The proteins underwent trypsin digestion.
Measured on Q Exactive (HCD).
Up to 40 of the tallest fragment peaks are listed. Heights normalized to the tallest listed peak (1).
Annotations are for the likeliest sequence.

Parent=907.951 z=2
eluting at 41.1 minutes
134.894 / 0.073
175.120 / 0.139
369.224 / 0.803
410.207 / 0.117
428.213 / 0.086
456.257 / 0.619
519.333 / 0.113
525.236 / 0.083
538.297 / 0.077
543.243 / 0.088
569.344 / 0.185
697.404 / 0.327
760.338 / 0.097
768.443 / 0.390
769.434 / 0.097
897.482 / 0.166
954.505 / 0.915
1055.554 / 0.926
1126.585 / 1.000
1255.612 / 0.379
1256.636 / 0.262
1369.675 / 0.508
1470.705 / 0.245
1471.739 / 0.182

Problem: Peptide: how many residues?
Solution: Number of residues: 19.

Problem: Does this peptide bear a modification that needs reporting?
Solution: No, nothing to report.

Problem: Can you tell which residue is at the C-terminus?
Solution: R (arginine).

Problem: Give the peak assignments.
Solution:
y1 +R: 175.12
y3 +PP: 369.22
y4 +S: 456.26
y5 +I: 569.34
y7 +GA: 697.40
y8 +A: 768.44
y9 +E: 897.48
y10 +G: 954.51
y11 +T: 1055.55
y12 +A: 1126.59
y13 +E: 1255.61
y14 +N: 1369.68
y15 +T: 1470.71
b8: 760.34
b5-H2O: 428.21
b6-NH3: 543.24

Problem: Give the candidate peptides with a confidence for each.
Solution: VGSTTNEATGEAGAISPPR - 0.99